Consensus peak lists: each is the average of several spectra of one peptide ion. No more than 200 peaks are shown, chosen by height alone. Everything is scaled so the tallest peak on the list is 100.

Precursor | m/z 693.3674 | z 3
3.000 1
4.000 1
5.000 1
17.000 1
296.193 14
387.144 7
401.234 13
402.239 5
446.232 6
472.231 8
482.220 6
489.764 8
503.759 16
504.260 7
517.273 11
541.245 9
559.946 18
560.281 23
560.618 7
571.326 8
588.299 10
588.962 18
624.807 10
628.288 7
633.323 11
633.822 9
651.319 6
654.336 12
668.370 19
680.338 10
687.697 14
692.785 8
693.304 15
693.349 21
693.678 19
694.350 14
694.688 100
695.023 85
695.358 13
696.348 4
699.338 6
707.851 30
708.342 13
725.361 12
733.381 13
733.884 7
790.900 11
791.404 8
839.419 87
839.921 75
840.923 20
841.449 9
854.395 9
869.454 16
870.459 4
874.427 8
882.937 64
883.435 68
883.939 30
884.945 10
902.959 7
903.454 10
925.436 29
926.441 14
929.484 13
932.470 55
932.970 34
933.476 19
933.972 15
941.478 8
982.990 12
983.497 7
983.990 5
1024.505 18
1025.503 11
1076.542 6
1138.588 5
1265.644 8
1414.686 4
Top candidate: LTVSPDSIQLVAEHAAANNK (0.99)
Modifications: none; Residues whose order the peaks leave open: S7-I8, A17-K20
Fragment ions: 296.193 is b3-H2O | 387.144 is int SPDS | 401.234 is b4 | 402.239 is b4 13C | 446.232 is y4 | 517.273 is y5 | 588.299 is y6 | 588.962 is y17^3+ | 624.807 is y12-NH3^2+ | 633.323 is y12^2+ | 633.822 is y12^2+ 13C | 654.336 is int PDSIQL | 693.349 is p^3+ | 693.678 is p^3+ 13C | 708.342 is y7-NH3 | 725.361 is y7 | 733.381 is y14^2+ | 733.884 is y14^2+ 13C | 790.900 is y15^2+ | 791.404 is y15^2+ 13C | 839.419 is y16^2+ | 839.921 is y16^2+ 13C | 854.395 is y8 | 874.427 is y17-NH3^2+ | 882.937 is y17^2+ | 883.435 is y17^2+ 13C | 883.939 is y17^2+ 13C2 | 925.436 is y9 | 926.441 is y9 13C | 932.470 is y18^2+ | 932.970 is y18^2+ 13C | 933.476 is y18^2+ 13C2 | 933.972 is y18^2+ 13C3 | 941.478 is b9 | 982.990 is y19^2+ | 983.497 is y19^2+ 13C | 983.990 is y19^2+ 13C2 | 1024.505 is y10 | 1025.503 is y10 13C | 1265.644 is y12

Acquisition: The sample material stems from Zea mays. Fragmentation type: CID.